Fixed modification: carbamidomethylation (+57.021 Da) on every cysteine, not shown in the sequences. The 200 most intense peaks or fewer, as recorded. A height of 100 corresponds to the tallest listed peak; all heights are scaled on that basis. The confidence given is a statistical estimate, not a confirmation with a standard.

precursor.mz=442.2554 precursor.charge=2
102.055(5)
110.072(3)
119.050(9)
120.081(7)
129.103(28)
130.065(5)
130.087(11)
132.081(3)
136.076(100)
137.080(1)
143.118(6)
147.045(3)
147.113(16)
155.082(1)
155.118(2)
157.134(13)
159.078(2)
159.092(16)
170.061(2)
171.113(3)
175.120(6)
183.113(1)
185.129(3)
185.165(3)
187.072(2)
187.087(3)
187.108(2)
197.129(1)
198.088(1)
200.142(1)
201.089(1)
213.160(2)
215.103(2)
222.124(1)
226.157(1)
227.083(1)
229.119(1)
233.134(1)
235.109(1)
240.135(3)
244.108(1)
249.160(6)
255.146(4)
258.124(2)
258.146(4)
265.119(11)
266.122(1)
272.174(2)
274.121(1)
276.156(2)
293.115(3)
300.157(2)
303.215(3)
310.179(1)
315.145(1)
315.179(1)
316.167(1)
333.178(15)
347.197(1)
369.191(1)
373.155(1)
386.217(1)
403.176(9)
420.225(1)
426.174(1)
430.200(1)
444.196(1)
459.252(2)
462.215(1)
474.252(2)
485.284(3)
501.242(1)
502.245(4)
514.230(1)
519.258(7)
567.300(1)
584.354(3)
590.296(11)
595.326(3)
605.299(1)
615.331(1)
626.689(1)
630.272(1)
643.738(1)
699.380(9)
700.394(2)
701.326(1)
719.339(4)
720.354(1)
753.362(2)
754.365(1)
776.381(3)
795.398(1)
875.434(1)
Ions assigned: y1+ 175.120, y2+ 272.174, y3+ 386.217, y4+ 485.284, y5+ 584.354, y6+ 699.380, b2+ 185.129, b3+ 300.157, y2-NH3+ 255.146, y3-NH3+ 369.191, a2+ 157.134
Candidate: AIDVVNPR [90%]
Elemental formula: C38H66N12O12
Precursor mass error: +4.4 ppm
Share of listed intensity explained: 12%
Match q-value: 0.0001
From protein: Glycosyltransferase (FUT82_06645, A0A0B7GTH7)
Residues: 123-130
Observed mass: 882.496 Da
Likely interfering peptide: YEAWGEK [z=2] - y1+ 147.113, y2+ 276.156, b2+ 293.115, y3+ 333.178, y4+ 519.258, y5+ 590.296, y6+ 719.339

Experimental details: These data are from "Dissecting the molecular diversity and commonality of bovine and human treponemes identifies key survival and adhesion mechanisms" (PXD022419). Sample details: material: cell pellet. Enzyme used for proteolysis: trypsin. Instrument of acquisition: Q Exactive.